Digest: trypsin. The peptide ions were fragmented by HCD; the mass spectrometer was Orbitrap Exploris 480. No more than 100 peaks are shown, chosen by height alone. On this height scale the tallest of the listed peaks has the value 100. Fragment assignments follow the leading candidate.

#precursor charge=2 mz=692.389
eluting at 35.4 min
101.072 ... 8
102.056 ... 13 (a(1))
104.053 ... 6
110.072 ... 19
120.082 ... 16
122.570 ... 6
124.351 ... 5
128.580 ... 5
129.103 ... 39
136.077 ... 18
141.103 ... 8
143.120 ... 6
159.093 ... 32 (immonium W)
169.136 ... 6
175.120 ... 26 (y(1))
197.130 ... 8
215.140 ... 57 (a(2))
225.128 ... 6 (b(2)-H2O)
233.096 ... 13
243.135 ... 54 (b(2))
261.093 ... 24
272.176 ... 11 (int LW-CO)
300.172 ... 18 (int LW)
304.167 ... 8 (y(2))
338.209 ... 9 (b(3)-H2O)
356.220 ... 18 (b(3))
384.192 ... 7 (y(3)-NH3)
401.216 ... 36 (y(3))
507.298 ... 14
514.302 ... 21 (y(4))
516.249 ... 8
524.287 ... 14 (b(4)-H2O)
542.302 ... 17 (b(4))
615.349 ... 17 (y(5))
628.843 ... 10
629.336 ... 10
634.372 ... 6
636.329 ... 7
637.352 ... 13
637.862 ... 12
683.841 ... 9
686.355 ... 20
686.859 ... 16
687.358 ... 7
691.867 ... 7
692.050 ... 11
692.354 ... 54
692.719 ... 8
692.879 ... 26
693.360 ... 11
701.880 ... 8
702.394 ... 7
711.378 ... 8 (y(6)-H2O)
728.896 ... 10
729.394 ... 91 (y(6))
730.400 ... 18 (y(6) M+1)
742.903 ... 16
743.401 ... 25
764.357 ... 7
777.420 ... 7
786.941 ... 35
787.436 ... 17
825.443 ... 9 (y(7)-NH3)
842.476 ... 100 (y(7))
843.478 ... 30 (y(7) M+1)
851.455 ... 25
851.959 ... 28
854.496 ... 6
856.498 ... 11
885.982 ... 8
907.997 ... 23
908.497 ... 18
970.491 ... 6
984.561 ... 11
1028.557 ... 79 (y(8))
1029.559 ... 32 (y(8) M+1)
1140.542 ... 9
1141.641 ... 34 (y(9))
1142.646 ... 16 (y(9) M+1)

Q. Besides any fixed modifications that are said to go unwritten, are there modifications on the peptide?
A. No modifications to list.

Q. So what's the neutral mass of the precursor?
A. (m/z − 1.00728) × 2 = 1382.763 Da.

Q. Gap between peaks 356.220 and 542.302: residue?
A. The spacing of 186.082 matches tryptophan (W), whose residue mass is 186.079.

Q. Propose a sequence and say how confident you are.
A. EILWLNTLPER (confident)

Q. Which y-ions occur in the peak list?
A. y1, y2, y3, y4, y5, y6, y7, y8 and y9.

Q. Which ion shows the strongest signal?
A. Peak at m/z 842.476, assigned y(7): the last 7 residues (LNTLPER), charge 1+.

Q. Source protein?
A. VWA containing CoxE protein (DEACI_0221, A0A8S0W9V6), residues 400 to 410.

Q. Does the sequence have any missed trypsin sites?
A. No site was missed.